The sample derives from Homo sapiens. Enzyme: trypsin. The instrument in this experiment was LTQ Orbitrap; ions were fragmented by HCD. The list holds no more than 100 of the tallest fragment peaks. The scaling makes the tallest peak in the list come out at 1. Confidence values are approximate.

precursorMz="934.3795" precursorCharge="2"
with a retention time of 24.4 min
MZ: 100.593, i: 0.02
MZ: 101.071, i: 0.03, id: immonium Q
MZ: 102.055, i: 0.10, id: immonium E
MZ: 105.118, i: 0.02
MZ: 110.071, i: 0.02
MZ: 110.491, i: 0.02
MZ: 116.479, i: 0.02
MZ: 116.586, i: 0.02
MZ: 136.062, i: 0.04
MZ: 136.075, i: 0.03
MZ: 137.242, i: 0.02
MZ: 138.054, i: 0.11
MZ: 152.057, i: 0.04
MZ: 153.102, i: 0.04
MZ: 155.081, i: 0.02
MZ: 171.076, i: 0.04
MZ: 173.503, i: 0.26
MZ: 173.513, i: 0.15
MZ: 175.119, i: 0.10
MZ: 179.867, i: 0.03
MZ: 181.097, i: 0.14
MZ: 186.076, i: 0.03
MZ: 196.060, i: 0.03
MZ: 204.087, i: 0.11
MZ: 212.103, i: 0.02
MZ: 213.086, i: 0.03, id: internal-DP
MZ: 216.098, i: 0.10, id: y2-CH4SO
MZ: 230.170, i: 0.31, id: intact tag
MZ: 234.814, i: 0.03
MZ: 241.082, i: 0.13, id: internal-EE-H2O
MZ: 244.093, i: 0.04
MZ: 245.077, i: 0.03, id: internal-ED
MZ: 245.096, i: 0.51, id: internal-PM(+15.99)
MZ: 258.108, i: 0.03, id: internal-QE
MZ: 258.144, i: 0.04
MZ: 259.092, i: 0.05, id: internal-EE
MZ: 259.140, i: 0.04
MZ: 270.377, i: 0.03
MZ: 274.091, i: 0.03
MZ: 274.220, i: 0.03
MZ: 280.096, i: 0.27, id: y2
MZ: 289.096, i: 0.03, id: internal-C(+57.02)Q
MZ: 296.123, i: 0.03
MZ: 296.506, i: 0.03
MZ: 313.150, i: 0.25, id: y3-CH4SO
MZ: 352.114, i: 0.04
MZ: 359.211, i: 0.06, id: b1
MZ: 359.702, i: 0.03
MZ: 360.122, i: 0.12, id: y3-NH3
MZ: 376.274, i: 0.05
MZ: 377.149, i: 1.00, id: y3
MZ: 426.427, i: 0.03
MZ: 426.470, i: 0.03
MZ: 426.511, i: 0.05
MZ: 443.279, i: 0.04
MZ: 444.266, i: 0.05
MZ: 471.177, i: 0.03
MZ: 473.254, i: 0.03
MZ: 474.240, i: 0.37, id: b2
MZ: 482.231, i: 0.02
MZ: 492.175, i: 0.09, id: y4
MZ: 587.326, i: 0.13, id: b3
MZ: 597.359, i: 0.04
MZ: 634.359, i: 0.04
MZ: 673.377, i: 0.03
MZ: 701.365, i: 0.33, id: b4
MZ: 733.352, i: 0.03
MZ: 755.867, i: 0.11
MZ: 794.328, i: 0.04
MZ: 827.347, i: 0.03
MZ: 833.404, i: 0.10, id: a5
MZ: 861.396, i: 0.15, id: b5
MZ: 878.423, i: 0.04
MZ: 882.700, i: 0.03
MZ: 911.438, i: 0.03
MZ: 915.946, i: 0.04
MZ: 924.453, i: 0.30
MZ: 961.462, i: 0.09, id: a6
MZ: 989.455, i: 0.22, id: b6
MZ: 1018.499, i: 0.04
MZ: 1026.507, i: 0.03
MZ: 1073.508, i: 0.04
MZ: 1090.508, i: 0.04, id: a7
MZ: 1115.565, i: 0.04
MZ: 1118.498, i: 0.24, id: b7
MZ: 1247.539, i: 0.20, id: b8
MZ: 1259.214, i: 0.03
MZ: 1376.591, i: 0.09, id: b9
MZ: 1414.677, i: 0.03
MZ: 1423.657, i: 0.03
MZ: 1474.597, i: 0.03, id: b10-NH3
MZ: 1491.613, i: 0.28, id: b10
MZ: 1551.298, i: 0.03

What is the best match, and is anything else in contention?
* (+229.16)-EDLNC(+57.02)QEEEDPM(+15.99)N	98%